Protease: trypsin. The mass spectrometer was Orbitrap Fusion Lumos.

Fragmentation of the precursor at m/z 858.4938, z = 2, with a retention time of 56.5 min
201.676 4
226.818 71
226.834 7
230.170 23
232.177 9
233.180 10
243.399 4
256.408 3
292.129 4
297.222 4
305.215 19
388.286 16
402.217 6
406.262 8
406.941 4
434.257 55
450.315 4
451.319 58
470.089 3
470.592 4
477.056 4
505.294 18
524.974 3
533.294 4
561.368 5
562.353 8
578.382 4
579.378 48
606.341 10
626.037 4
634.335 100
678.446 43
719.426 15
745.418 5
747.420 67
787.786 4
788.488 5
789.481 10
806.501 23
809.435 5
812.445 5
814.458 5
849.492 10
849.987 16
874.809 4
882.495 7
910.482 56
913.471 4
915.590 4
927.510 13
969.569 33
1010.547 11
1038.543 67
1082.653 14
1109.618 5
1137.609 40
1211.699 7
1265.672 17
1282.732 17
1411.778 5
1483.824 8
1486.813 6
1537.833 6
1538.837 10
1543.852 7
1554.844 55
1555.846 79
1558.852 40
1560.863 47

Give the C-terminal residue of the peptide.
That is lysine (K).

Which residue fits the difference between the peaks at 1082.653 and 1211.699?
That is a gap of 129.046, so it matches glutamate (E) (residue mass 129.043).

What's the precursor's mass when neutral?
It is 1714.973 Da, since (m/z − 1.00728) × 2 gives that value.

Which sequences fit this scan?
[TMTpro]-EAEIYQVQK[TMTpro], firm

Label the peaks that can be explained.
ion	m/z
b3	634.335
b6	1038.543
b4	747.420
y1	451.319
b5	910.482
b1	434.257
y2	579.378
y3	678.446
b7	1137.609
y5	969.569
y4	806.501
whole tag	305.215
b2	505.294
y8	1282.732
b8	1265.672
prec-NH3++	849.987
a4	719.426
y6	1082.653
a6	1010.547
prec-H2O++	849.492
y4-NH3	789.481
a1	406.262
y2-NH3	562.353
y7	1211.699
y2-H2O	561.368
a7	1109.618
int(YQ)	292.129

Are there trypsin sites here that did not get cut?
No missed sites.

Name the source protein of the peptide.
Putative signal peptide protein containing LysM motif (Bd2473, Q6MKC8), residues 145 to 153.